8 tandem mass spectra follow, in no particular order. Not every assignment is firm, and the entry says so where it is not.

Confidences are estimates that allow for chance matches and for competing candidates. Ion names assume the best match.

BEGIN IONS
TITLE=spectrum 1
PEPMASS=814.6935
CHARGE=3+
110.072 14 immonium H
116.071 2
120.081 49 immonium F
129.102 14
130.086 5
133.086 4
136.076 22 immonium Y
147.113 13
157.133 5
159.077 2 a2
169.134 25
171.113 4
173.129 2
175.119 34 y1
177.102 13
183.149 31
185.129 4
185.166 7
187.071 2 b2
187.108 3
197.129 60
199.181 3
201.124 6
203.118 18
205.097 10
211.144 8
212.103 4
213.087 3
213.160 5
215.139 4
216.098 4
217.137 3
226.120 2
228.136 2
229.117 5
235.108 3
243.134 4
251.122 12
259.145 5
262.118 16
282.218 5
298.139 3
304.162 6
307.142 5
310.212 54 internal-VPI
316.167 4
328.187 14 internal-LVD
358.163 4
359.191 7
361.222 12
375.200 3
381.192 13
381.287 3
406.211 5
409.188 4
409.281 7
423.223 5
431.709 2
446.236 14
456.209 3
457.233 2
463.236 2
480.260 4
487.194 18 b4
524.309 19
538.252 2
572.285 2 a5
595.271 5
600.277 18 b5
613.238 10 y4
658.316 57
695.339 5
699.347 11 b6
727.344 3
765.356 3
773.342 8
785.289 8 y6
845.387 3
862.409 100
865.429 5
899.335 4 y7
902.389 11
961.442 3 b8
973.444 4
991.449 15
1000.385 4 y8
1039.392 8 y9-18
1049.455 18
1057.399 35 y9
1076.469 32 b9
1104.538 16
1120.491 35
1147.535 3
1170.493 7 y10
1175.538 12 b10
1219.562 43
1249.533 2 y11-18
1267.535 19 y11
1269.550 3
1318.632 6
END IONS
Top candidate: DAYHLVDFDVPIGTNGDC[Carbamidomethyl]YDR - high
Elemental formula: C106H152N28O37S; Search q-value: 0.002

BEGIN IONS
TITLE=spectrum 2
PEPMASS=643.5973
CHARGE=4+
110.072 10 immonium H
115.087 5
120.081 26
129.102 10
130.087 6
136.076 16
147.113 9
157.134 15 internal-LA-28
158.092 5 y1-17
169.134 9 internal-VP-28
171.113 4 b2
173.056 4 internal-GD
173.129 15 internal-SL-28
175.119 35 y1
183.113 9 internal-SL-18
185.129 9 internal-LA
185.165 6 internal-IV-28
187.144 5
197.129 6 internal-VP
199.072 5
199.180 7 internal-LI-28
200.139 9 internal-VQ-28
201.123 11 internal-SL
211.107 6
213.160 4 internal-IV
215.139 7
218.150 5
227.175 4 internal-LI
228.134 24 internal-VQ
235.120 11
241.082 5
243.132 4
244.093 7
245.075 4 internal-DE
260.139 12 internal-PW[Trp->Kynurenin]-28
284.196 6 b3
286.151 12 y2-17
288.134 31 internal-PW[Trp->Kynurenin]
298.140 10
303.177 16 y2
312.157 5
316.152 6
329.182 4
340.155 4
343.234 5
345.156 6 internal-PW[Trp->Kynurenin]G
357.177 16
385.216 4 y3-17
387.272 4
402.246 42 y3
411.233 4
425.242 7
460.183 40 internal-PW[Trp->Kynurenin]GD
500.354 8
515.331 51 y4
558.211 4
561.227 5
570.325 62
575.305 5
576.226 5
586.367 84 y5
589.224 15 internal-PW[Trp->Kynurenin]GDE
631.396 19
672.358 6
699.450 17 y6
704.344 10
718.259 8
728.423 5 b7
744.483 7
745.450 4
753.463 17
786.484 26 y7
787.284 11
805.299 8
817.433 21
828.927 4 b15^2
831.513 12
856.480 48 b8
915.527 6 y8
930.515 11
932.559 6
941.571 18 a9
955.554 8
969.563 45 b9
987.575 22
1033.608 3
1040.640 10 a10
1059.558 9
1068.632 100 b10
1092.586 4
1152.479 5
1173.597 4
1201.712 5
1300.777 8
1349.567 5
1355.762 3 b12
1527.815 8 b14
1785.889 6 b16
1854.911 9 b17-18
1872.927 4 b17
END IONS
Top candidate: IGLIHGHQIVPW[Trp->Kynurenin]GDEESLALVQR - fairly high
Elemental formula: C115H183N33O34; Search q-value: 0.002; Source protein: Vacuolar protein sorting-associated protein 29 (LOC118275161, A0A2H1W5V1); Residues: 82-104

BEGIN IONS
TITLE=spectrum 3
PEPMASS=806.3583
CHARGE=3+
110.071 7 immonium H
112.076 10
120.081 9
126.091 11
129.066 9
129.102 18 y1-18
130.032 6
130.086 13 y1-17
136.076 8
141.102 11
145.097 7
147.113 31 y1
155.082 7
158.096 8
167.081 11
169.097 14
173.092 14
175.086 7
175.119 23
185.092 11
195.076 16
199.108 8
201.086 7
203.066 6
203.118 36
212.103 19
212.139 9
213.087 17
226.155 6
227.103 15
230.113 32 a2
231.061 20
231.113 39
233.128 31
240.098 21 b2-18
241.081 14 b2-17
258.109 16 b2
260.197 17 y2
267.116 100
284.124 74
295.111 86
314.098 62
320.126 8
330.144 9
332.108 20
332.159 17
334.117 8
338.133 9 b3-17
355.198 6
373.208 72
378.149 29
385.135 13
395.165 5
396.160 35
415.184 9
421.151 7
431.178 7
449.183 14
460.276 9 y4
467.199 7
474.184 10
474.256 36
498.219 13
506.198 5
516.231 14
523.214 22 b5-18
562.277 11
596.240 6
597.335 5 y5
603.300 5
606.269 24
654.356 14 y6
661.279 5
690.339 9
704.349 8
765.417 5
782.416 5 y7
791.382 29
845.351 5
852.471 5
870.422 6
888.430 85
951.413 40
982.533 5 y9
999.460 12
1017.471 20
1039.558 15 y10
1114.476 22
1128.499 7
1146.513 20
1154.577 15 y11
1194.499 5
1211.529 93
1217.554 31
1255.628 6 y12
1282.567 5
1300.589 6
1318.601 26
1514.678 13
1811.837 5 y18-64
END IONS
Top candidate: QEPADPSSSDM[Oxidation]TN[Deamidated]GSLQGHAEIK picked at isotope +1 - fairly high
Elemental formula: C97H154N28O42S; Source protein: Mediator of RNA polymerase II transcription subunit 6 (LOC118275547, A0A2H1WZB3); Residues: 244-266

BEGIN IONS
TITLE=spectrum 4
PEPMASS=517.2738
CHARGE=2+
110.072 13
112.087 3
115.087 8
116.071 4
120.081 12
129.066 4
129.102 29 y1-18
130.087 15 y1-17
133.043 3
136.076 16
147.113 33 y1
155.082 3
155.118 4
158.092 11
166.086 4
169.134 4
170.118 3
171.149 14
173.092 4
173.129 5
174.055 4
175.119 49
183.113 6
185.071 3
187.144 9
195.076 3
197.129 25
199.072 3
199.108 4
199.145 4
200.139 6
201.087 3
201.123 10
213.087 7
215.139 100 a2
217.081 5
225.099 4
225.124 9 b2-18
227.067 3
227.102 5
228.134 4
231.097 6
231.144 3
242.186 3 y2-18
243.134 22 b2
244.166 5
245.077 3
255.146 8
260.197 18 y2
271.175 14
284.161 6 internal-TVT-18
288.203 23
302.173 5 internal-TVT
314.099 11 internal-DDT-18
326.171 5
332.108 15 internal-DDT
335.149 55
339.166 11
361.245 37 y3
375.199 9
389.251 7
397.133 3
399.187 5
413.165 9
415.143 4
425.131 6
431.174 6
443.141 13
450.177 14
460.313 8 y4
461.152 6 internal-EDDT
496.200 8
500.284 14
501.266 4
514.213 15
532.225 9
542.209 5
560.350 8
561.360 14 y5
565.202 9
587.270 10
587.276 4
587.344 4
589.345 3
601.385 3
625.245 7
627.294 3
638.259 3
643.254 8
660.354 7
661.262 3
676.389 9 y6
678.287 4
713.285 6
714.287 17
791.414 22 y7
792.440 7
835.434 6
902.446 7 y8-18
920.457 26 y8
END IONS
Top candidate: IEDDTVTIK - high
Elemental formula: C44H76N10O18; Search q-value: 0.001

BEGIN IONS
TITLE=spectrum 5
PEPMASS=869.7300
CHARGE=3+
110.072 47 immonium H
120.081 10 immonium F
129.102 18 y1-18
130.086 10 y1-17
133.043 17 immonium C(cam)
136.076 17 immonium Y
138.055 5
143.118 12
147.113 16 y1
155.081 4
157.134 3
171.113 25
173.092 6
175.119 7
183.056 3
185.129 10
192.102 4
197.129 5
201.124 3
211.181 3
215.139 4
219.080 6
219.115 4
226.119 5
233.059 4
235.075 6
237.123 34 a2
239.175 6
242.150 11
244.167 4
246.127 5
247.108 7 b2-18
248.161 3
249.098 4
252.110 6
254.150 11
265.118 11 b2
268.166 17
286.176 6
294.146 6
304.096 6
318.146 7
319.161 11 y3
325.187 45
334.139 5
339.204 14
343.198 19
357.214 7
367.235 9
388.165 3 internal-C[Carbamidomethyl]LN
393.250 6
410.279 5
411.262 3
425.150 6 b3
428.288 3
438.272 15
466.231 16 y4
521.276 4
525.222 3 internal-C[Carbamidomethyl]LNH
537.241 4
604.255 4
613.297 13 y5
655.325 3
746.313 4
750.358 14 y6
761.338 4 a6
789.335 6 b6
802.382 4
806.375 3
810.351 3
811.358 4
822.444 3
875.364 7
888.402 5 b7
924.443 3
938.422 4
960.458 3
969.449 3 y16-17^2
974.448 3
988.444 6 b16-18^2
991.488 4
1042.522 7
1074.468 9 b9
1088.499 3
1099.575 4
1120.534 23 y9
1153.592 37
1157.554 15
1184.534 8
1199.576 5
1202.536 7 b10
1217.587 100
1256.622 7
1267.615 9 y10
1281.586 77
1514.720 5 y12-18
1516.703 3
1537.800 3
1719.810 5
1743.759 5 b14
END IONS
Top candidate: TYC[Carbamidomethyl]LNHVADQHFEQIHFFGDK picked at isotope +1 - medium; TYC[Carbamidomethyl]LNHVADQ[Deamidated]HFEQIHFFGDK - very low

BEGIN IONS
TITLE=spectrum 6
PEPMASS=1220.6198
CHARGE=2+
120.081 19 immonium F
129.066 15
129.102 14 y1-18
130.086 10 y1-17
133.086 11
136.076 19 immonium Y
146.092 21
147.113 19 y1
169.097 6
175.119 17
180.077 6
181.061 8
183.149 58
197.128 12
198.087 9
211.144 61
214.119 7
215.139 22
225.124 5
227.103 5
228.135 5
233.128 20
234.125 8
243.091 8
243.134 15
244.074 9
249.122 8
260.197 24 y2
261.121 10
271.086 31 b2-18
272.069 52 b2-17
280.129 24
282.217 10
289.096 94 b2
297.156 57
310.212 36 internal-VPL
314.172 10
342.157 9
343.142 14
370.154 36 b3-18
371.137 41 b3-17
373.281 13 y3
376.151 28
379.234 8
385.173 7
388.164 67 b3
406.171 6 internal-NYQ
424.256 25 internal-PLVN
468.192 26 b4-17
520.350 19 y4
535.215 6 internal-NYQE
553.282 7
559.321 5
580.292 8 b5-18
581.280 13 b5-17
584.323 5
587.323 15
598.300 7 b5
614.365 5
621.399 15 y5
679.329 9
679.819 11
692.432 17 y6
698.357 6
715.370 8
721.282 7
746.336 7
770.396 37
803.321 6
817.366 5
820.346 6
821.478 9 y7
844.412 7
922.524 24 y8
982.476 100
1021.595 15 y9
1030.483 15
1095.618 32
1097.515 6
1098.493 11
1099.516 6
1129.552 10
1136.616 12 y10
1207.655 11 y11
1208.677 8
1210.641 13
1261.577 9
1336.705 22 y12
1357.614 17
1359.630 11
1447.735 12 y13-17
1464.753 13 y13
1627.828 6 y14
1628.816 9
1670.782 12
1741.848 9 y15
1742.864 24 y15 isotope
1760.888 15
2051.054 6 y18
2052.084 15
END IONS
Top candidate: QC[Carbamidomethyl]VPLVNYQEADVTEATFIIK picked at isotope +2 - high
Elemental formula: C109H172N26O35S; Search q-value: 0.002

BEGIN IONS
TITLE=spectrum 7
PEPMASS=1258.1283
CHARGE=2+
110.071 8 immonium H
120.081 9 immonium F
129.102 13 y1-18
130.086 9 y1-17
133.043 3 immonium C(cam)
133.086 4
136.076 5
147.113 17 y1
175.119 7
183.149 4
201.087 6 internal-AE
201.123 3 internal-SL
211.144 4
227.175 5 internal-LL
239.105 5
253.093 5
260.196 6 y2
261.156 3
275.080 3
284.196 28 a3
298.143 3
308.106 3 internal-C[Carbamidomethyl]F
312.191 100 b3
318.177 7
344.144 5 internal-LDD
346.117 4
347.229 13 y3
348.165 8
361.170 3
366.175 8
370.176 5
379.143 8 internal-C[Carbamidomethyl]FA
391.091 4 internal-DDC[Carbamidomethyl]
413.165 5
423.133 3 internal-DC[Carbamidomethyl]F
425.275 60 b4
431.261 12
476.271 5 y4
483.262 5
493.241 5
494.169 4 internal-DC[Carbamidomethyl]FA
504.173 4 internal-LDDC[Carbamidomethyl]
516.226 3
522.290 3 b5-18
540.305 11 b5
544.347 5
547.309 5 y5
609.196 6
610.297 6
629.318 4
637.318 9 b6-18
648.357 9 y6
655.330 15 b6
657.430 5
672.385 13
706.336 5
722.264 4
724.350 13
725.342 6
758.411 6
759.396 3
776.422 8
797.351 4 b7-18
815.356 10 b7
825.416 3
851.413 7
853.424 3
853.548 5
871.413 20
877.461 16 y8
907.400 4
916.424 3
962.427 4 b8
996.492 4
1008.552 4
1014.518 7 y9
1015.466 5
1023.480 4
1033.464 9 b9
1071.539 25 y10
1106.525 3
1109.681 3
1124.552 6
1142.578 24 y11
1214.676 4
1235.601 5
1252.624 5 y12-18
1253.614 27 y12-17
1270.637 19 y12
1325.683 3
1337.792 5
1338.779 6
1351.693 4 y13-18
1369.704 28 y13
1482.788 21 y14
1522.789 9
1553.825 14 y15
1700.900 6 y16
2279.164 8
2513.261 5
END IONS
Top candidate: [Formyl]-LGLLDDC[Carbamidomethyl]FALVQAGHTQTAESLK - fairly high
Elemental formula: C109H175N29O37S; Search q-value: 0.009

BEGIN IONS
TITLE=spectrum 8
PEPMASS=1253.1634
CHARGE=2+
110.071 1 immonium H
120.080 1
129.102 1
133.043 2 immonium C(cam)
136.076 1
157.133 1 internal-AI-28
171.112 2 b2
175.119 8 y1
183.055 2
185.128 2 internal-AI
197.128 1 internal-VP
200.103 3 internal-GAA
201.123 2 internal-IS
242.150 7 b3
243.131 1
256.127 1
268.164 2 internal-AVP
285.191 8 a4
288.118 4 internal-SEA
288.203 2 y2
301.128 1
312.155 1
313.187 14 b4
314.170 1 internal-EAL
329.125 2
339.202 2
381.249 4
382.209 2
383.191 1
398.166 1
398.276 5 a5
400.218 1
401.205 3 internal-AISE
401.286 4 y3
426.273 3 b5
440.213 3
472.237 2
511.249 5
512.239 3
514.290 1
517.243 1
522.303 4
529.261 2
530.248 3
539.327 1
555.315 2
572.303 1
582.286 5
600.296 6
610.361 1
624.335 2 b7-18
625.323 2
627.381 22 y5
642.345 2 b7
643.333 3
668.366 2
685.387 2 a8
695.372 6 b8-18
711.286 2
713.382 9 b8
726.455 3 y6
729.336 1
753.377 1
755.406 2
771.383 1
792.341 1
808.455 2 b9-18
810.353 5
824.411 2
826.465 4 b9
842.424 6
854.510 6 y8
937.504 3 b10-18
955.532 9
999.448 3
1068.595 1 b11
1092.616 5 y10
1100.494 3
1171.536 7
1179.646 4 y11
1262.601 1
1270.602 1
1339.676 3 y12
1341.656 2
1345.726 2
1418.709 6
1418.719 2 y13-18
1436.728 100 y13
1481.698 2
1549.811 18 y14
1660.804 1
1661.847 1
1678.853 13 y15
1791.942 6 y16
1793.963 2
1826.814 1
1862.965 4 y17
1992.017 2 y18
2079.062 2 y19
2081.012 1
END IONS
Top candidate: LGAAISEALEIPC[Carbamidomethyl]SHTGAVPEILR picked at isotope +1 - high
Elemental formula: C109H182N30O35S; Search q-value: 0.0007

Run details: The study covers Spodoptera frugiperda and Trichoplusia ni. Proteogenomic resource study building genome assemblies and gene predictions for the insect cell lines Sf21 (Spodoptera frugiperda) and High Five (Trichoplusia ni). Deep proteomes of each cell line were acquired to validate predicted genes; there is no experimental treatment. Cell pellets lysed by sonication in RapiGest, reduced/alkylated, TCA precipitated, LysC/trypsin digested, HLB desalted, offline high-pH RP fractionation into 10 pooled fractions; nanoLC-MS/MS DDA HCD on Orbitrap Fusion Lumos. The digest was prepared with trypsin. Processing: isotope clusters collapsed and converted to charge 1; other peaks left as measured.